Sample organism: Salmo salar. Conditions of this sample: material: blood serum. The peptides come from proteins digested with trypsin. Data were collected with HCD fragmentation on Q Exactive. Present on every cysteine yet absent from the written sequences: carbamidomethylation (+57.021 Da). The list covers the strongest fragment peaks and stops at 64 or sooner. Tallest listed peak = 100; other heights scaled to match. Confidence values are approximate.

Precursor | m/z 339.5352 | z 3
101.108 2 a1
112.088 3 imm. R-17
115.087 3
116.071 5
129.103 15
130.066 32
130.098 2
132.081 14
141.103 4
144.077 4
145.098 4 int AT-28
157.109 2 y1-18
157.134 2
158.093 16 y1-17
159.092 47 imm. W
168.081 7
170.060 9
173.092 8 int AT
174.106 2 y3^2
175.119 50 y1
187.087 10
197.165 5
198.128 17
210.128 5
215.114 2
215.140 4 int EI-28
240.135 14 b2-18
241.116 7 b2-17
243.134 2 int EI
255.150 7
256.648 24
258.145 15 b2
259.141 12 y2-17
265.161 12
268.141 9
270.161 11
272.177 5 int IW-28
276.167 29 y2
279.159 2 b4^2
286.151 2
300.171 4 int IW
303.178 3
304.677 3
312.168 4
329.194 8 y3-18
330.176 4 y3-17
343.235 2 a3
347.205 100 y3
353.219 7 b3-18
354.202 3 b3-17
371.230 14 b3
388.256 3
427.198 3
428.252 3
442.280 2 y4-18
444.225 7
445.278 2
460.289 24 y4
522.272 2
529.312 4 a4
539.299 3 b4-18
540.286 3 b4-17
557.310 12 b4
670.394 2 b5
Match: KEIWLATR
Confidence: 0.99
Modifications: none
Chemical formula: C47H77N13O12
Theoretical neutral mass: 1015.5815 Da
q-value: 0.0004
Source protein: Cystein proteinase inhibitor protein salarin (salarin, Q70SU8)
Measured neutral mass: 1015.584 Da
Order taken from the database: K1-E2